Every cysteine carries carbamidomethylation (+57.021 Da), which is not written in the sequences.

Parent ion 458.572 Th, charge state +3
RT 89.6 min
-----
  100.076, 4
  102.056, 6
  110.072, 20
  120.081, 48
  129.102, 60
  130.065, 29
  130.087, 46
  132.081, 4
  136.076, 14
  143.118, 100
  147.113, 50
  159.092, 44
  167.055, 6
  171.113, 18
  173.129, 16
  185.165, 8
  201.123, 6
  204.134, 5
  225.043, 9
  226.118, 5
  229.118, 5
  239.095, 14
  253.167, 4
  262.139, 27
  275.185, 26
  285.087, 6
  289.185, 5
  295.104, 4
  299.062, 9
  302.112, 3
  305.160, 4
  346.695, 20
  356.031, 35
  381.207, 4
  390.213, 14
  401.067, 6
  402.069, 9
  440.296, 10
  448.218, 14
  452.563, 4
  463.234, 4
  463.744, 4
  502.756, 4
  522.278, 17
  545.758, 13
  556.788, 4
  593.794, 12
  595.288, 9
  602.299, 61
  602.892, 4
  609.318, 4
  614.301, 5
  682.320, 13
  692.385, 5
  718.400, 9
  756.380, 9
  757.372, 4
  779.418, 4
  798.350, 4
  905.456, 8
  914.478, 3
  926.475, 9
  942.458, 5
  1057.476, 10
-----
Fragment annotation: [(147.113, "y1"), (262.139, "y2"), (448.218, "y3"), (595.288, "y4"), (682.320, "y5"), (545.758, "y8^2"), (602.299, "y9^2"), (171.113, "b2"), (440.296, "b4"), (289.185, "b5^2"), (692.385, "b6"), (346.695, "b6^2"), (779.418, "b7"), (390.213, "b7^2"), (926.475, "b8"), (463.744, "b8^2"), (556.788, "b9^2"), (614.301, "b10^2"), (129.102, "y1-H2O"), (130.087, "y1-NH3"), (593.794, "y9-NH3^2"), (381.207, "b7-H2O^2"), (143.118, "a2"), (452.563, "precursor-H2O^3"), (302.112, "internal-WD"), (522.278, "internal-IRHD"), (110.072, "immonium H"), (120.081, "immonium F"), (159.092, "immonium W")]
Putative peptide: GIIRHDSFWDK
Match confidence: confident, 99%
Molecular formula: C63H92N18O17; Calculated mass: 1372.6888 Da; Share of listed intensity explained: 68%; Cleavages seen: 9 of 10; Organism: Homo sapiens; Measured neutral mass: 1372.694 Da; Order not shown by the fragments: G1-I2

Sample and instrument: The analysed material came from Homo sapiens. The sample: method: Q Exactive, LC-MS/MS. Peptides were produced with trypsin as the protease. For these spectra the fragmentation method was HCD.